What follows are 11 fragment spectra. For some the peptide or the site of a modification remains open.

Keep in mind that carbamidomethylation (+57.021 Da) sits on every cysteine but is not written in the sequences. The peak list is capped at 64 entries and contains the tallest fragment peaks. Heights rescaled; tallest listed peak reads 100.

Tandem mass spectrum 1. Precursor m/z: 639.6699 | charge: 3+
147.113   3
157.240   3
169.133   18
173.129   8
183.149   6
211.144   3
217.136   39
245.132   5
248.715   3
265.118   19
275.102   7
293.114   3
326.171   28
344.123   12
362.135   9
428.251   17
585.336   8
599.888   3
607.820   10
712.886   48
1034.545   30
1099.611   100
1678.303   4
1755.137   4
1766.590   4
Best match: EYSIPLDPSTTKPELAR
Confidence: 90%
Mods: none; Precursor error: -0.6 ppm; Explained intensity: 65%; Taxon: Caenorhabditis elegans; Observed mass: 1915.988 Da
Peaks accounted for: {"585.336": "y5+", "1099.611": "y10+", "607.820": "y11++", "712.886": "y13++", "293.114": "b2+", "275.102": "b2-H2O+", "362.135": "b3-H2O+", "265.118": "a2+", "183.149": "internal-IP-CO", "211.144": "internal-IP", "326.171": "internal-PLD", "428.251": "internal-TTKP"}

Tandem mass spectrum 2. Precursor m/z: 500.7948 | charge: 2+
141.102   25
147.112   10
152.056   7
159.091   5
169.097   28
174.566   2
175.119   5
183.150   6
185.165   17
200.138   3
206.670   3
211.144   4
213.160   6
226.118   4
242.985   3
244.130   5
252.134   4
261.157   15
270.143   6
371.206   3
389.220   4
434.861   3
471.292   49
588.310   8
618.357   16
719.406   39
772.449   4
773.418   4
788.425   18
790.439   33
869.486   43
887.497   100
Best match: IPATFPLNK
Confidence: 99%
Mods: none; Precursor error: -0.3 ppm; Explained intensity: 81%; Taxon: Caenorhabditis elegans; Observed mass: 999.575 Da
Peaks accounted for: {"147.112": "y1+", "261.157": "y2+", "471.292": "y4+", "618.357": "y5+", "719.406": "y6+", "790.439": "y7+", "887.497": "y8+", "211.144": "b2+", "244.130": "y2-NH3+", "773.418": "y7-NH3+", "869.486": "y8-H2O+", "183.150": "a2+", "141.102": "internal-PA-CO", "169.097": "internal-PA", "252.134": "internal-PAT-H2O", "270.143": "internal-PAT"}

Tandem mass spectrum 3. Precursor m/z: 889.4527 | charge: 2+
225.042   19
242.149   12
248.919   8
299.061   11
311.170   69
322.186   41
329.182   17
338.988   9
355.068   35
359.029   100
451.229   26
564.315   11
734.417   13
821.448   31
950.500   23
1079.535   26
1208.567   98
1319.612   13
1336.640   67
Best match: GLSALQEEESGLIEFR
Confidence: 99%
Mods: none; Precursor error: +0.8 ppm; Explained intensity: 71%; Taxon: Caenorhabditis elegans; Observed mass: 1776.891 Da
Peaks accounted for: {"322.186": "y2+", "451.229": "y3+", "564.315": "y4+", "734.417": "y6+", "821.448": "y7+", "950.500": "y8+", "1079.535": "y9+", "1208.567": "y10+", "1336.640": "y11+", "329.182": "b4+", "1319.612": "y11-NH3+", "311.170": "b4-H2O+", "242.149": "internal-LQ"}

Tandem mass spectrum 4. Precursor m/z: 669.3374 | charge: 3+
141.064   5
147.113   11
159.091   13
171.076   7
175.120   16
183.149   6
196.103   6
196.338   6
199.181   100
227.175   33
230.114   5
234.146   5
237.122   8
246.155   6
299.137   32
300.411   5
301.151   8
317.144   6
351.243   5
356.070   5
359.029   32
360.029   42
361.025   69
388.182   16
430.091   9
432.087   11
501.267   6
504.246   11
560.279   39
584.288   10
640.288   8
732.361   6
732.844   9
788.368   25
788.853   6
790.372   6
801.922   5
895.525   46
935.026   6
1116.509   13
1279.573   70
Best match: ILSTQAIYAQEHFDNQK
Confidence: 90%
Mods: none; Precursor error: -0.1 ppm; Explained intensity: 45%; Taxon: Caenorhabditis elegans; Observed mass: 2004.990 Da
Peaks accounted for: {"147.113": "y1+", "504.246": "y4+", "788.368": "y6+", "1116.509": "y9+", "1279.573": "y10+", "640.288": "y10++", "227.175": "b2+", "199.181": "a2+", "299.137": "internal-STQ-H2O", "301.151": "internal-TQA", "317.144": "internal-STQ", "388.182": "internal-STQA"}

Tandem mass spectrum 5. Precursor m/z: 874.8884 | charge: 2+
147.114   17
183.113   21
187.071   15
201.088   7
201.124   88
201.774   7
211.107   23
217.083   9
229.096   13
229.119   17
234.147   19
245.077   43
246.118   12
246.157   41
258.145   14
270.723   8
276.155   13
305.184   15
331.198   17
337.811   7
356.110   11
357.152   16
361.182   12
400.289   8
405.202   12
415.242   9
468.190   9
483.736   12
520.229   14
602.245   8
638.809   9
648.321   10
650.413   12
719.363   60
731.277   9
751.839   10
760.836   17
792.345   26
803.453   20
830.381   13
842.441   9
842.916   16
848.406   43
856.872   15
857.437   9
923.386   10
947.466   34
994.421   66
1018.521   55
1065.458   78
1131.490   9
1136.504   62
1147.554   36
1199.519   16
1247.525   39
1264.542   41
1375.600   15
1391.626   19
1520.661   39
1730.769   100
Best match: EVEDEEAVEAKDEEK
Confidence: 99%
Mods: none; Precursor error: -0.8 ppm; Explained intensity: 40%; Taxon: Caenorhabditis elegans; Observed mass: 1747.762 Da
Peaks accounted for: {"147.114": "y1+", "276.155": "y2+", "405.202": "y3+", "520.229": "y4+", "648.321": "y5+", "719.363": "y6+", "848.406": "y7+", "947.466": "y8+", "1018.521": "y9+", "1147.554": "y10+", "638.809": "y11++", "1391.626": "y12+", "1520.661": "y13+", "760.836": "y13++", "229.119": "b2+", "602.245": "b5+", "731.277": "b6+", "258.145": "y2-H2O+", "830.381": "y7-H2O+", "751.839": "y13-H2O++", "211.107": "b2-H2O+", "201.124": "a2+"}

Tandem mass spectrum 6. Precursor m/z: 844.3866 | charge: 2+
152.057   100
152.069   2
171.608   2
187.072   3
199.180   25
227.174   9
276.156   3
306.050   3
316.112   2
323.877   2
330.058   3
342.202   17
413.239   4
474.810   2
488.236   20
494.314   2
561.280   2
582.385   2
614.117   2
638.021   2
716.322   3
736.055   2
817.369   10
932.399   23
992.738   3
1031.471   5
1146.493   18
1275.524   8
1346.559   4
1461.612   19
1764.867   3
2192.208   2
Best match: LLDAEDVDTNNPDEK
Confidence: 99%
Mods: none; Precursor error: +0.1 ppm; Explained intensity: 56%; Observed mass: 1686.759 Da
Peaks accounted for: {"276.156": "y2+", "488.236": "y4+", "716.322": "y6+", "817.369": "y7+", "932.399": "y8+", "1031.471": "y9+", "1146.493": "y10+", "1275.524": "y11+", "1346.559": "y12+", "1461.612": "y13+", "227.174": "b2+", "342.202": "b3+", "413.239": "b4+", "199.180": "a2+", "187.072": "internal-DA", "316.112": "internal-DAE"}

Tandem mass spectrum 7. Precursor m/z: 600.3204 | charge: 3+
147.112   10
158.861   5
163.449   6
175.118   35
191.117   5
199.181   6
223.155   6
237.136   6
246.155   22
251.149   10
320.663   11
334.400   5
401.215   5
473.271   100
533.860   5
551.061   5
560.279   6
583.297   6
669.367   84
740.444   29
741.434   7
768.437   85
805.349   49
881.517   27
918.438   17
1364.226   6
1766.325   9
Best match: LRGDINVLLCGDPGTAK
Confidence: 90%
Mods: only the fixed ones; Precursor error: -0.7 ppm; Explained intensity: 72%; Taxon: Caenorhabditis elegans; Observed mass: 1797.939 Da
Peaks accounted for: {"147.112": "y1+", "473.271": "y5+", "237.136": "y5++", "805.349": "y8+", "918.438": "y9+", "669.367": "b6+", "768.437": "b7+", "881.517": "b8+", "740.444": "a7+"}

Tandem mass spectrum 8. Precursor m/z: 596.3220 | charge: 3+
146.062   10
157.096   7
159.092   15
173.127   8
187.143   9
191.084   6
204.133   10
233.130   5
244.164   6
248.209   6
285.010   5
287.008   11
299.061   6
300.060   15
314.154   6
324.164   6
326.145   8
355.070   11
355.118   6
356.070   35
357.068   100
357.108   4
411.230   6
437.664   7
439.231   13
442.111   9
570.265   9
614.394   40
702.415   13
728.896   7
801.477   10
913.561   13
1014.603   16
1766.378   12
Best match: GVPNNLMPYVSQVAIGK
Confidence: 90%
Mods: none; Precursor error: -0.3 ppm; Explained intensity: 10%; Taxon: Caenorhabditis elegans; Observed mass: 1785.944 Da
Peaks accounted for: {"204.133": "y2+", "244.164": "y5++", "702.415": "y7+", "801.477": "y8+", "157.096": "b2+"}

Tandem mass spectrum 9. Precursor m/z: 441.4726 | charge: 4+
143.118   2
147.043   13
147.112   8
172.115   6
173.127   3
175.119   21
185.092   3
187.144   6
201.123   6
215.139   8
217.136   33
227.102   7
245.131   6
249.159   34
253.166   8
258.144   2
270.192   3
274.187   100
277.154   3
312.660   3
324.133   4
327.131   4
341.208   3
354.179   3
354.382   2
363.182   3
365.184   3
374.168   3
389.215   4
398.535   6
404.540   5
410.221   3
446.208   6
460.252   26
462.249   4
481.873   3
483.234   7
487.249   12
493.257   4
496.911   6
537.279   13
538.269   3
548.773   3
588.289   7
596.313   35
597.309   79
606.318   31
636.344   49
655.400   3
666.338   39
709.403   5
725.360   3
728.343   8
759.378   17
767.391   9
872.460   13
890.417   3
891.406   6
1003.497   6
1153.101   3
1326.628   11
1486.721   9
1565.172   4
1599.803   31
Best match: YLRPNDIYMHADVR
Confidence: 99%
Mods: none; Precursor error: -0.4 ppm; Explained intensity: 49%; Taxon: Caenorhabditis elegans; Observed mass: 1761.861 Da
Peaks accounted for: {"175.119": "y1+", "274.187": "y2+", "389.215": "y3+", "460.252": "y4+", "597.309": "y5+", "728.343": "y6+", "891.406": "y7+", "446.208": "y7++", "1486.721": "y12+", "1599.803": "y13+", "277.154": "b2+", "759.378": "b6+", "872.460": "b7+", "249.159": "a2+", "588.289": "parent+++", "270.192": "internal-LR", "327.131": "internal-PND", "483.234": "internal-RPND"}

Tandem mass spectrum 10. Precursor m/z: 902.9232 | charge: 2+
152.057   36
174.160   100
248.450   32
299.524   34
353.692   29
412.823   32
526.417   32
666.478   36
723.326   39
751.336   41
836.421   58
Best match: SGDSLQYAFIEFDNAK
Confidence: 60%
Observed mass: 1803.832 Da
Peaks accounted for: {"723.326": "y6+", "836.421": "y7+", "751.336": "b7+"}

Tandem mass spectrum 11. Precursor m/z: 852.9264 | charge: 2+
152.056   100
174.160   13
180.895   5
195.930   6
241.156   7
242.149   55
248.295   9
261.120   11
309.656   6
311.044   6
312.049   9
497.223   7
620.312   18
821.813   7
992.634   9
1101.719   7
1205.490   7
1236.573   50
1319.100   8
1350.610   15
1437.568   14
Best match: IQINPYNNQPFSNR
Confidence: 90%
Mods: none; Precursor error: +0.2 ppm; Explained intensity: 38%; Taxon: Caenorhabditis elegans; Observed mass: 1703.838 Da
Peaks accounted for: {"620.312": "y5+", "1236.573": "y10+", "1350.610": "y11+", "242.149": "b2+"}

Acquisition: In terms of species, the sample is from Caenorhabditis elegans. Digestion was done with trypsin. The instrument was Q Exactive. These are deconvoluted peaks, so an ion of higher charge, the precursor included, can appear at its 1+ m/z.